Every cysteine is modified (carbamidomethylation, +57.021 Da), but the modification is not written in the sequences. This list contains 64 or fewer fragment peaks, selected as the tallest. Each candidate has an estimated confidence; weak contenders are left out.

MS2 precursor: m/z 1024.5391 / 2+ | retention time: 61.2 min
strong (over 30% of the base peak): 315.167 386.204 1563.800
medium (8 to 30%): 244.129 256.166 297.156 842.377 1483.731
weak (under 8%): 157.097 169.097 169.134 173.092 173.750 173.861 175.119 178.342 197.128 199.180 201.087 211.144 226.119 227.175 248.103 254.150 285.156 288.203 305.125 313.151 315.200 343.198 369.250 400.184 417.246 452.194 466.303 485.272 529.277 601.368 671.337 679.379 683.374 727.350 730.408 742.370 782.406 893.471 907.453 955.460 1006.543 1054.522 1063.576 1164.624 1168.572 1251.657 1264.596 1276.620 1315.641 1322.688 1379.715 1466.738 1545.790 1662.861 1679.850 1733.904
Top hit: (carb)-VTAAVPSGASTGIYEALELR (prob. 0.90)
Mods: carbamylation on the N-terminus | Formula: C89H146N24O31 | Calculated monoisotopic mass: 2047.0586 Da | Measured neutral mass: 2047.064 Da | Order not shown by the fragments: V1-T2, G12-I13, A16-L17
Fragment matches: {"int. VP-CO": 169.134, "int. TA": 173.092, "y1": 175.119, "int. VP": 197.128, "int. EA": 201.087, "b2-H2O": 226.119, "b2": 244.129, "y2": 288.203, "b3-H2O": 297.156, "int. PSGA": 313.151, "b3": 315.167, "int. TAAV": 343.198, "b4": 386.204, "int. PSGAS": 400.184, "y3": 417.246, "b5": 485.272, "y5": 601.368, "y6": 730.408, "y15²⁺": 782.406, "y7": 893.471, "y9": 1063.576, "y10": 1164.624, "y11": 1251.657, "y12": 1322.688, "y13": 1379.715, "y14": 1466.738, "y15-H2O": 1545.790, "y15": 1563.800, "y16": 1662.861, "y17": 1733.904}

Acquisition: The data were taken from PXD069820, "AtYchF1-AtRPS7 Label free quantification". Organism(s): Arabidopsis thaliana. Total protein from 11-day-old whole seedlings, chloroform-methanol precipitation, urea lysis, DTT/iodoacetamide, overnight tryptic digestion, C18 desalting; label-free LC-MS/MS on an Orbitrap Fusion Lumos. The sample: material: whole seedlings; time: 11 days old. Enzyme used for proteolysis: trypsin. MS instrument: Orbitrap Fusion Lumos | fragmentation: HCD.